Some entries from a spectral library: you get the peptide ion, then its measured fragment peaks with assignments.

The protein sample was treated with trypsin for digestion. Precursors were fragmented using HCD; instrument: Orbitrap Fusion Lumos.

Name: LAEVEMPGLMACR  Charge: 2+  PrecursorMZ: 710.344
[747.363]=1.000 = y7+
[185.128]=0.329 = b2+
[314.171]=0.302 = b3+
[1007.444]=0.288 = y9+
[878.402]=0.260 = y8+
[157.133]=0.157 = a2+
[229.118]=0.115 = int EV
[359.174]=0.101
[246.090]=0.099
[1106.512]=0.091 = y10+
[201.087]=0.084 = int AE
[300.155]=0.083 = int AEV
[374.185]=0.070 = y7++
[201.123]=0.069 = int EV-CO
[358.160]=0.068 = int EVE
[480.205]=0.064 = y4+
[218.095]=0.063
[340.150]=0.061 = int EVE-H2O
[385.244]=0.060 = a4+
[231.170]=0.060
[413.239]=0.060 = b4+
[1019.442]=0.059
[183.112]=0.054
[542.281]=0.053 = b5+
[650.310]=0.049 = y6+
[613.329]=0.047
[429.198]=0.047 = int AEVE
[155.081]=0.047 = int PG
[211.107]=0.044 = int EV-H2O
[171.112]=0.044 = int GL
[268.165]=0.043 = int PGL
[170.092]=0.042
[136.075]=0.040
[175.118]=0.039 = y1+
[730.336]=0.036 = y7-NH3+
[143.118]=0.036 = int GL-CO
[397.208]=0.032
[560.234]=0.031
[712.396]=0.031
[129.102]=0.030
[618.290]=0.030
[443.212]=0.029
[451.254]=0.029
[556.308]=0.027
[369.213]=0.027
[938.564]=0.027
[1235.556]=0.026 = y11+
[497.260]=0.026
[445.211]=0.025
[460.223]=0.025
[286.176]=0.025 = a3+
[352.186]=0.024
[296.160]=0.024 = b3-H2O+
[261.090]=0.024 = int EM
[102.055]=0.023 = Imm-E
[482.297]=0.022
[349.165]=0.022 = y3+
[120.080]=0.022
[439.705]=0.022 = y8++
[342.202]=0.022
[825.480]=0.022
[580.297]=0.021
[989.432]=0.021 = y9-H2O+
[402.162]=0.021
Confidence in the match: confident, 99%